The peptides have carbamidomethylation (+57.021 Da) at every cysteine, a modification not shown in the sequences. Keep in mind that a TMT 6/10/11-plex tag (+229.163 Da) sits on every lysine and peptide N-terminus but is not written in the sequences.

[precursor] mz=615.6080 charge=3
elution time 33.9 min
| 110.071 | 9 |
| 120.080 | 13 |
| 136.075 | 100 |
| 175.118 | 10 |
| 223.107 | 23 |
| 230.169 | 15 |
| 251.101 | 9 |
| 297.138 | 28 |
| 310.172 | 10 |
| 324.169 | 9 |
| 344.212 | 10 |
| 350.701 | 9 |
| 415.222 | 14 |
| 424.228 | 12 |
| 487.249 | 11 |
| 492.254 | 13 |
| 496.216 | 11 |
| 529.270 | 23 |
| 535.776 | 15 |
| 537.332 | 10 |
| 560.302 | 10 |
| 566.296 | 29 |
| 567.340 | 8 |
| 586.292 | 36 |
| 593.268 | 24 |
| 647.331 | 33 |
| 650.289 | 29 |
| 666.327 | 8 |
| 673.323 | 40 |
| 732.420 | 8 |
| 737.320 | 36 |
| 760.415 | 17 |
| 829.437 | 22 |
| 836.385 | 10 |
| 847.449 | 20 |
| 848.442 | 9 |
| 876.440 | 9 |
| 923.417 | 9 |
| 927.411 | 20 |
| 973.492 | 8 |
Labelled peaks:
- y1 +R, 175.118
- y4 +SM[+15.9949]S, 496.216
- y5 +P, 593.268
- y5++, 297.138
- y6 +G, 650.289
- y7 +S, 737.320
- b1 +N, 344.212
- y5-CH4SO, 529.270
- y6-CH4SO, 586.292
- y7-CH4SO, 673.323
- y8-CH4SO, 836.385
- y9-CH4SO, 923.417
- b3-H3PO4, 560.302
- b4-H3PO4, 647.331
- b5-H3PO4, 760.415
- b6-H3PO4, 847.449
- b6-H2O, 927.411
- int(SY-CO), 223.107
- int(SY), 251.101
- F immonium, 120.080
- Y immonium, 136.075
- tag ion, 230.169
Peptide: NFS[+79.9663]SLSYSGPSM[+15.9949]SR
Conf.: 75%
Other possibilities: NFSS[+79.9663]LSYSGPSM[+15.9949]SR (25%)
Same sequence; the site is what is uncertain.
Taxon: Danio rerio

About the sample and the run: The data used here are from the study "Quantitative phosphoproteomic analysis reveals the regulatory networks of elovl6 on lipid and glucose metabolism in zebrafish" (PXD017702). Origin (species): Danio rerio. The study asks how loss of the fatty acid elongase elovl6 rewires lipid and glucose metabolism in zebrafish liver. Livers of wild-type and elovl6 knockout fish (three fish pooled per sample, three samples per genotype) were analysed by transcriptomics, TMT proteomics and TMT phosphoproteomics. These runs are high-pH fractions of one TMT-labelled, phosphopeptide-enriched pool holding both genotypes. Proteins were cut into peptides with trypsin. Instrument: Q Exactive Plus; fragmentation: HCD.